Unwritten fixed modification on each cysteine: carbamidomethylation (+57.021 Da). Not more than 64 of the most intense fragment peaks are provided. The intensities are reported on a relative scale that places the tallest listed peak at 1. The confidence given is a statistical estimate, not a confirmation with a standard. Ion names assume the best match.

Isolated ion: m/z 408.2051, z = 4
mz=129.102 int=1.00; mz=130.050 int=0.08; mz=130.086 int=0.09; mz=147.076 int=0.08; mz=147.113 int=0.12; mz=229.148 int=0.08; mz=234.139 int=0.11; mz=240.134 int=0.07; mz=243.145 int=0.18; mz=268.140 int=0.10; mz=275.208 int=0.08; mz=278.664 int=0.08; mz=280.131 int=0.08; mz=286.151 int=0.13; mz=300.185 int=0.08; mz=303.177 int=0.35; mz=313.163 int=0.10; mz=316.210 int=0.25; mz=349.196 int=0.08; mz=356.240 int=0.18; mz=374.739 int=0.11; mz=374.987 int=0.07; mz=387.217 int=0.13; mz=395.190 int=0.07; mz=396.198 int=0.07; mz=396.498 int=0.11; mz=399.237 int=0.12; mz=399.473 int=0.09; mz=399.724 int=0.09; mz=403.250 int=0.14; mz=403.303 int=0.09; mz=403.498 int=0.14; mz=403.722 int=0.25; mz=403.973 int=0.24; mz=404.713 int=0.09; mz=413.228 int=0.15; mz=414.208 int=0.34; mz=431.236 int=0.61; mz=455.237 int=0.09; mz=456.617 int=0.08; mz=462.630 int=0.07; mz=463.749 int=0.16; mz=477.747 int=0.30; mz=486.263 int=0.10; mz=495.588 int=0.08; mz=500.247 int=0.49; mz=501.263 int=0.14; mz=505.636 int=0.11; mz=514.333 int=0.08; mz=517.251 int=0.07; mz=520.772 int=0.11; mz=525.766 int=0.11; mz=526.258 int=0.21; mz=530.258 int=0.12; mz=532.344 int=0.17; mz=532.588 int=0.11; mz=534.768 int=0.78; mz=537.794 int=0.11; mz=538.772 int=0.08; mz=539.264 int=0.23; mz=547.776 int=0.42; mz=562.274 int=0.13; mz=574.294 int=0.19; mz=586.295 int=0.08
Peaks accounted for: 147.08 (y1), 303.18 (y2), 431.24 (y3), 562.27 (y4), 413.23 (b3), 349.20 (b5^2), 477.75 (b7^2), 534.77 (b8^2), 130.05 (y1-NH3), 286.15 (y2-NH3), 414.21 (y3-NH3), 396.20 (b3-NH3), 404.71 (b6-NH3^2), 525.77 (b8-H2O^2), 526.26 (b8-NH3^2)
Top candidate: QQRRQQENMQRQ, very strong
Mods: none | Chemical formula: C62H108N28O22S | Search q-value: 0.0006 | Source protein: Eukaryotic translation initiation factor 3 subunit H (EIF3H, O15372) | Protein's organism: Homo sapiens | Observed mass: 1628.791 Da | Termini: one end was not made by the enzyme | Residues the ladder does not order: Q1-R3, R4-Q5, Q6-E7

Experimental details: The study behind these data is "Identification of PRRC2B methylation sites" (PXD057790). The analysed material came from Homo sapiens. The sample: strain: HEK 293T; extract: chymotrypsin digest. Digest: chymotrypsin. Mass spectrometer Q Exactive, fragmentation HCD.